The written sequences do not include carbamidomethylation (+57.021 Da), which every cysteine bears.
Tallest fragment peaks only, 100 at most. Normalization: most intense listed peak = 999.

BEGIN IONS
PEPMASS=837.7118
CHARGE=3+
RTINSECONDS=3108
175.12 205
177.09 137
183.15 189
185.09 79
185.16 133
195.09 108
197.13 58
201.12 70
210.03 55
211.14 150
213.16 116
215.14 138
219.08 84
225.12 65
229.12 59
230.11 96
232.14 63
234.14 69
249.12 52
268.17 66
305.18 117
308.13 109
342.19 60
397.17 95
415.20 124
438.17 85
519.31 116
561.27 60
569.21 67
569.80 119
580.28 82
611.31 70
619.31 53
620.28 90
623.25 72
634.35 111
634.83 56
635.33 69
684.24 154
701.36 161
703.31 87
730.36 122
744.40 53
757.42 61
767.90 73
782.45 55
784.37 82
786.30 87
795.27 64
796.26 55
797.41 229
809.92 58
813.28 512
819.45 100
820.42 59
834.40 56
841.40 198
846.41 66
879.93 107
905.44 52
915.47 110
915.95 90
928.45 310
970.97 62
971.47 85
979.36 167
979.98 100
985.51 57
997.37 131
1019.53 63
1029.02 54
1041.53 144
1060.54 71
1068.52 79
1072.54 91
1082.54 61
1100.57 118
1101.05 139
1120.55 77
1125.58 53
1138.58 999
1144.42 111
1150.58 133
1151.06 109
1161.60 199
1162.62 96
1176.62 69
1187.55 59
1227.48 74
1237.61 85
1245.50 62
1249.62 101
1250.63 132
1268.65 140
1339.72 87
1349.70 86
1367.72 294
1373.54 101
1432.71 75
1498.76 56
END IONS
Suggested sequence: GHNEMDEPSFTQPLMYDTIASK (prob. 99%)
PTMs: none
Molecular formula: C108H163N27O38S2
Calculated mass: 2510.1094 Da
Mass error: +1.7 ppm
Explained intensity: 49%
Backbone bonds with an ion: 16 of 21
Protein: 2-oxoglutarate dehydrogenase, E1 component (SucA) (sucA, Q0RD67)
Residues: 804-825
Taxon: Frankia alni
Precursor neutral mass: 2510.114 Da
Stretches of unproven order: G1-H2, N3-E4, P8-S9, T18-I19, S21-K22
Fragment matches:
183.15 → internal-PL-CO
185.09 → internal-PS
195.09 → b2
197.13 → internal-TI-H2O
201.12 → y4-NH3²⁺
211.14 → internal-PL
215.14 → internal-TI
230.11 → internal-TQ
234.14 → y2
249.12 → internal-FT
305.18 → y3
342.19 → internal-PLM
438.17 → b4
519.31 → y5
561.27 → internal-PSFTQ
569.21 → b5
569.80 → y10²⁺
620.28 → internal-PLMYD
623.25 → b11²⁺
634.35 → y6
684.24 → b6
795.27 → b7-H2O
796.26 → b7-NH3
797.41 → y7
813.28 → b7
841.40 → y15-NH3²⁺
905.44 → y16-H2O²⁺
928.45 → y8
979.36 → b9-H2O
997.37 → b9
1041.53 → y9
1138.58 → y10
1144.42 → b10
1227.48 → b11-H2O
1245.50 → b11
1249.62 → y11-NH3
1250.63 → y11-NH3 isotope
1373.54 → b12

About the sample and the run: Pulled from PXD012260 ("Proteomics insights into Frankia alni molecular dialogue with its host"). Species sampled: Frankia alni ACN14a. Conditions of this sample: strain: ACN14a. The protease here was trypsin. Instrument used: Q Exactive.